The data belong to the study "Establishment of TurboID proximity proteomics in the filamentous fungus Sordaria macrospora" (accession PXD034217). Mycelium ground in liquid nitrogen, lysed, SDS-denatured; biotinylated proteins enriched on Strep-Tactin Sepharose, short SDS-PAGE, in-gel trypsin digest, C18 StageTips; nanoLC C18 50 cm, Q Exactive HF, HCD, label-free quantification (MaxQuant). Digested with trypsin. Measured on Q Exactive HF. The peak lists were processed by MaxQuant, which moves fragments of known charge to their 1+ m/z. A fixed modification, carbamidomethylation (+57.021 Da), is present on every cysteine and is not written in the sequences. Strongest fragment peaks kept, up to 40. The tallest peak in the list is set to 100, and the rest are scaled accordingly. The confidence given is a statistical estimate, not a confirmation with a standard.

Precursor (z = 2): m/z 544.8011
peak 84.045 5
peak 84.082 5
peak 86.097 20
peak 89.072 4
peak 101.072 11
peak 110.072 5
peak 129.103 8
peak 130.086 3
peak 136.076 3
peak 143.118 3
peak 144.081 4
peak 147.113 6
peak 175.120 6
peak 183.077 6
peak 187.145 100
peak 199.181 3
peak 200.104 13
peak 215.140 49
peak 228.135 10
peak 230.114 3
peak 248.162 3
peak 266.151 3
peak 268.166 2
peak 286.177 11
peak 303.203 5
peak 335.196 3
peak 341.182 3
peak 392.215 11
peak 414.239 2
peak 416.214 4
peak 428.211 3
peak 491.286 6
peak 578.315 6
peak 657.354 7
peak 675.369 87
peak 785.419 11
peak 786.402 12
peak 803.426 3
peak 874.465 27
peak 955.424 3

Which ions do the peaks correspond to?
147.113 -> y1 +K | 248.162 -> y2 +T | 335.196 -> y3 +S | 392.215 -> y4 +G | 491.286 -> y5 +V | 578.315 -> y6 +S | 675.369 -> y7 +P | 803.426 -> y8 +Q | 874.465 -> y9 +A | 215.140 -> b2 +TL | 286.177 -> b3 +A | 414.239 -> b4 +Q | 129.103 -> y1-H2O | 130.086 -> y1-NH3 | 657.354 -> y7-H2O | 785.419 -> y8-H2O | 786.402 -> y8-NH3 | 268.166 -> b3-H2O | 187.145 -> a2 | 200.104 -> internal-AQ | 341.182 -> internal-PSVG | 84.045 -> Imm-Q-NH3 | 84.082 -> Imm-K-NH3 | 86.097 -> Imm-L/I | 101.072 -> Imm-Q

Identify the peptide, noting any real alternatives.
- TLAQPSVGSTK, 0.99

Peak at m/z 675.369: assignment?
For m/z 675.369, the assignment is y7: the last 7 residues (PSVGSTK), charge 1+.

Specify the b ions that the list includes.
b2, b3 and b4.

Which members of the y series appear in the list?
y1, y2, y3, y4, y5, y6, y7, y8 and y9.

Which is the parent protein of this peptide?
Ammonium transporter (SMACR_02744, A0A8S9A388), residues 112 to 122.